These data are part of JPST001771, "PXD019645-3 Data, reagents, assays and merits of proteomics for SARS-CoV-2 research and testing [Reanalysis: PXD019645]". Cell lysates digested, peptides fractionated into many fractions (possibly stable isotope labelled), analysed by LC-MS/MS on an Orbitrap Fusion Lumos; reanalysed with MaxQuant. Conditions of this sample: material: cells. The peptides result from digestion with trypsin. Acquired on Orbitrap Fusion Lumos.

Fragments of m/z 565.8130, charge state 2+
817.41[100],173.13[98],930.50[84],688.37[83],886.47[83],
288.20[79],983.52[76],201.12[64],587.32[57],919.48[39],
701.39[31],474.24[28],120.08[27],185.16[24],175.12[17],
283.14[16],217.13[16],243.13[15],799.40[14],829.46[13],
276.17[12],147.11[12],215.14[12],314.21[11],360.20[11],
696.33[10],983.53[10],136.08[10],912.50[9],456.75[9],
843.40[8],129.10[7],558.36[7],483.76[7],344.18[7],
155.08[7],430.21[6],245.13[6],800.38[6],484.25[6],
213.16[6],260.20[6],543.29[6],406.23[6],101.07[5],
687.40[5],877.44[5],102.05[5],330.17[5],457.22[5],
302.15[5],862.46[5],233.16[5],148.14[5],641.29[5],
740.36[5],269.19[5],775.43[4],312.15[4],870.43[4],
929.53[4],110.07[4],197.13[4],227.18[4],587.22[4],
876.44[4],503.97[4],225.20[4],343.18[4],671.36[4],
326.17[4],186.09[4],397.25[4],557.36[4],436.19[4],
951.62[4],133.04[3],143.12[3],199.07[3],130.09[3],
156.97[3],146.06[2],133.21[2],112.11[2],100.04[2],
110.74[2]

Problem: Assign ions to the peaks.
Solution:
| m/z | ion |
|---|---|
| 101.07 | imm. Q |
| 102.05 | imm. E |
| 173.13 | a2 |
| 175.12 | y1 |
| 186.09 | int(GQ) |
| 197.13 | int(TL-18) |
| 201.12 | b2 |
| 215.14 | int(TL) |
| 227.18 | int(LL) |
| 243.13 | int(LE) |
| 314.21 | b3 |
| 326.17 | int(LET-18) |
| 343.18 | y3-17 |
| 344.18 | int(LET) |
| 360.20 | y3 |
| 456.75 | y8-18(2+) |
| 474.24 | y4 |
| 688.37 | y6 |
| 799.40 | y7-18 |
| 800.38 | y7-17 |
| 817.41 | y7 |
| 930.50 | y8 |

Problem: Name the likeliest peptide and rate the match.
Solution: SLLETLNGQR (prob. 99%)

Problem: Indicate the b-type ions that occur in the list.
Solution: b2 and b3.

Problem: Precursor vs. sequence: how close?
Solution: +2.0 ppm, based on a calculated m/z of 565.8118.

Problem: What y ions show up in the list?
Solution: y1, y3, y4, y6, y7 and y8.